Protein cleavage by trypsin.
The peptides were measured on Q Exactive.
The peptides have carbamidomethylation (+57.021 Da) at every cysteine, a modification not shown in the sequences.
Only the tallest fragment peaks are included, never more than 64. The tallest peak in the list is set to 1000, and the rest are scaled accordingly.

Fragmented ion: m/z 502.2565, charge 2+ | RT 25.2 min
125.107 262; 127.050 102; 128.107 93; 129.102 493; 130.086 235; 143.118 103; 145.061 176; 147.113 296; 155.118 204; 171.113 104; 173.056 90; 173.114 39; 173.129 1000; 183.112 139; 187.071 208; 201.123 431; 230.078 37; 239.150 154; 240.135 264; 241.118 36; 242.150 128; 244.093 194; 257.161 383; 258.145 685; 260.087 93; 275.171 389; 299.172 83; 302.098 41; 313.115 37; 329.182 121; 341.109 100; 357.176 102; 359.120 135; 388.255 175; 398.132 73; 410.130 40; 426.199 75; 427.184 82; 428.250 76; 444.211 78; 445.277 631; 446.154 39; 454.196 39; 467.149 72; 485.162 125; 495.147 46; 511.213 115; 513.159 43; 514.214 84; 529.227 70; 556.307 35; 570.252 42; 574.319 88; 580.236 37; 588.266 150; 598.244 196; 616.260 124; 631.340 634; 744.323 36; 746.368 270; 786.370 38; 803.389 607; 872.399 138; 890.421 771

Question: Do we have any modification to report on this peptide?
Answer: Yes, record deamidation on N4.

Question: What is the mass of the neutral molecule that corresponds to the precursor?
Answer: Neutral mass = 2 × (m/z − 1.00728) = 1002.498 Da.

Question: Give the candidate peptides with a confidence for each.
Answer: {"LSGN[Deamidated]GEGLQK": 0.98}

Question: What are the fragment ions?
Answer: y1 at 147.113 | y2 at 275.171 | y3 at 388.255 | y4 at 445.277 | y5 at 574.319 | y6 at 631.340 | y7 at 746.368 | y8 at 803.389 | y9 at 890.421 | b2 at 201.123 | b3 at 258.145 | b7 at 616.260 | y1-18 at 129.102 | y1-17 at 130.086 | y2-18 at 257.161 | y4-17 at 428.250 | y5-18 at 556.307 | b2-18 at 183.112 | b3-18 at 240.135 | b7-18 at 598.244 | a2 at 173.129 | a7 at 588.266 | internal SG-18 at 127.050 | internal GL-28 at 143.118 | internal SG at 145.061 | internal GL at 171.113 | internal GN[Deamidated] at 173.056 | internal GE at 187.071 | internal GN[Deamidated]G at 230.078 | internal LQ at 242.150 | internal GEG at 244.093 | internal SGN[Deamidated] at 260.087 | internal GLQ at 299.172 | internal N[Deamidated]GE at 302.098 | internal GEGL at 357.176 | internal GN[Deamidated]GE at 359.120

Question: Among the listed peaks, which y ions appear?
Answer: y1, y2, y3, y4, y5, y6, y7, y8 and y9.

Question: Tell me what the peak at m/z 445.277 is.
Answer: m/z 445.277: y4, the last 4 residues (GLQK), charge 1+.